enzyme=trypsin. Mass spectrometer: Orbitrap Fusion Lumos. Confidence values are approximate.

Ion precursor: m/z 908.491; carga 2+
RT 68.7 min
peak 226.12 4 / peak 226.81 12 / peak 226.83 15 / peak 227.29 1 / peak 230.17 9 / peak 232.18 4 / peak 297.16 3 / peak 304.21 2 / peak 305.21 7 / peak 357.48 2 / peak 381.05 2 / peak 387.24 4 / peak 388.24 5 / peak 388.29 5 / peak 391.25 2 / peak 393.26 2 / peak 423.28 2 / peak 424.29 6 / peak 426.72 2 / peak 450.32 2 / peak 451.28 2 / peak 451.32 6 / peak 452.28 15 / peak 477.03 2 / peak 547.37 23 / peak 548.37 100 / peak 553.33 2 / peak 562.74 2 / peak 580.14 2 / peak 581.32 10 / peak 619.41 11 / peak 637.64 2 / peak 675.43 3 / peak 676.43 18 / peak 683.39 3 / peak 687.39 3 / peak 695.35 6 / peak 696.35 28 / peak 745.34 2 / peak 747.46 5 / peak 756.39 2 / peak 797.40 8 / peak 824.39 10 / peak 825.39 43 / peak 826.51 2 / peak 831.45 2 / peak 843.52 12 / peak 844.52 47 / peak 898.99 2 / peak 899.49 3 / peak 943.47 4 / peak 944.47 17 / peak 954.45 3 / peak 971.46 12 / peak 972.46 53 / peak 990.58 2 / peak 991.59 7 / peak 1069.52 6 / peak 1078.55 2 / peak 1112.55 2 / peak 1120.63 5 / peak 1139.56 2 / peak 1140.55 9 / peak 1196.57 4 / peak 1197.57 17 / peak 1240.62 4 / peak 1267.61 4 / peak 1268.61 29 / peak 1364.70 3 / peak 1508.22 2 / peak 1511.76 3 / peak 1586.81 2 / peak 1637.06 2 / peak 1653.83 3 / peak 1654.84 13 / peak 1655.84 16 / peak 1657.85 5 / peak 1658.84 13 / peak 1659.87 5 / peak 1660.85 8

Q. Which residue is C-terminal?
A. Lysine (K).

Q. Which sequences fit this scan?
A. [+304.2071]-FEDEFPAGAPK[+304.2071] (very strong, 99%)

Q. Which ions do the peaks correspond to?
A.
y1 +K[+304.2071]: 451.32
y2 +P: 548.37
y3 +A: 619.41
y4 +G: 676.43
y5 +A: 747.46
y6 +P: 844.52
y7 +F: 991.59
y8 +E: 1120.63
y10 +ED: 1364.70
b1 +[+304.2071]-F: 452.28
b2 +E: 581.32
b3 +D: 696.35
b4 +E: 825.39
b5 +F: 972.46
b6 +P: 1069.52
b7 +A: 1140.55
b8 +G: 1197.57
b9 +A: 1268.61
b5-18: 954.45
a1: 424.29
a2: 553.33
a4: 797.40
a5: 944.47
a7: 1112.55
precursor-18(2+): 899.49
internal PAG: 226.12
internal PAGA: 297.16
intact tag: 305.21

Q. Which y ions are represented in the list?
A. y1, y2, y3, y4, y5, y6, y7, y8 and y10.

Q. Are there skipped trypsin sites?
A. Count: 0.

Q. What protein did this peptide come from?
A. Peptidyl-prolyl cis-trans isomerase (ppiA, Q6MRB4), residues 126 to 136.

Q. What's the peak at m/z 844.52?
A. The ion y6 accounts for m/z 844.52: the last 6 residues (PAGAPK), charge 1+.